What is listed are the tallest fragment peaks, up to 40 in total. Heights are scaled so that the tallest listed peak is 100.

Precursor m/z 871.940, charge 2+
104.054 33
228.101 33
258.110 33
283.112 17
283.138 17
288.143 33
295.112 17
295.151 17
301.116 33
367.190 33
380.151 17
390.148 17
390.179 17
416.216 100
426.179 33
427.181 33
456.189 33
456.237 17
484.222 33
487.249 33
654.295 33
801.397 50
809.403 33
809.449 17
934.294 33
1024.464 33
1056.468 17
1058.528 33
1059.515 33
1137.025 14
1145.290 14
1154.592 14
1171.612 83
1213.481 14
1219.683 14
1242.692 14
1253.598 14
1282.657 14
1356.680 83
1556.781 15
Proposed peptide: VGMVNAIQELSNAPDGK - fairly confident
Share of listed intensity explained: 41%
Backbone bonds with an ion: 6 of 16
Taxon: Cicer arietinum
Ion assignments:
y(4) 416.216
y(5) 487.249
y(8) 801.397
y(10) 1058.528
y(11) 1171.612
y(13) 1356.680
y(11)-17 1154.592
b(5)-17 484.222
internal NAP 283.138
immonium M 104.054

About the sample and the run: Biological source: Cicer arietinum. Conditions of this sample: material: seed; extract: TiO2 phosphopeptide enrichment. Digested with trypsin. Acquired on TripleTOF 6600.